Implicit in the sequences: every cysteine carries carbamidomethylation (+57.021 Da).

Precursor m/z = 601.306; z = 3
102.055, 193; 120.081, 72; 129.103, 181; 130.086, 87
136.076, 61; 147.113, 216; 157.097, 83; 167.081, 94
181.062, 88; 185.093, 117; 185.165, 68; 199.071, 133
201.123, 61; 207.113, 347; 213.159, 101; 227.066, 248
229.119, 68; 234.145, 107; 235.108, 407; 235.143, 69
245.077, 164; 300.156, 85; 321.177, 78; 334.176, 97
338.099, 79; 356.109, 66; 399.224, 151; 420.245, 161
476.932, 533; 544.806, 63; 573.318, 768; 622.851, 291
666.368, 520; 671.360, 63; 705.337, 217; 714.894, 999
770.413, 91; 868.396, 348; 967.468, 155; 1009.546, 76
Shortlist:
1. EDEPSVGQVARVDVSSK	99%
Theoretical neutral mass: 1800.8854 Da
Organism: Homo sapiens
Measured neutral mass: 1800.896 Da
Order not shown by the fragments: E1-D2, Q8-D13
Fragment assignments:
102.055, 193 a1; 120.081, 72 unassigned; 129.103, 181 y1-H2O; 130.086, 87 y1-NH3
136.076, 61 unassigned; 147.113, 216 y1; 157.097, 83 internal VG; 167.081, 94 internal PS-H2O
181.062, 88 unassigned; 185.093, 117 internal PS; 185.165, 68 unassigned; 199.071, 133 unassigned
201.123, 61 unassigned; 207.113, 347 unassigned; 213.159, 101 unassigned; 227.066, 248 b2-H2O
229.119, 68 unassigned; 234.145, 107 y2; 235.108, 407 unassigned; 235.143, 69 unassigned
245.077, 164 b2; 300.156, 85 unassigned; 321.177, 78 y3; 334.176, 97 unassigned
338.099, 79 unassigned; 356.109, 66 b3-H2O; 399.224, 151 unassigned; 420.245, 161 y4
476.932, 533 y14+++; 544.806, 63 y10++; 573.318, 768 y11++; 622.851, 291 y12++
666.368, 520 y13++; 671.360, 63 unassigned; 705.337, 217 unassigned; 714.894, 999 y14++
770.413, 91 y15-H2O++; 868.396, 348 unassigned; 967.468, 155 unassigned; 1009.546, 76 unassigned

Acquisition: The material is from Homo sapiens. The sample: material: colorectal tissue, microdissected cells (FFPE); clinical group: adenoma. The proteins underwent trypsin digestion. The experiment used HCD for fragmentation.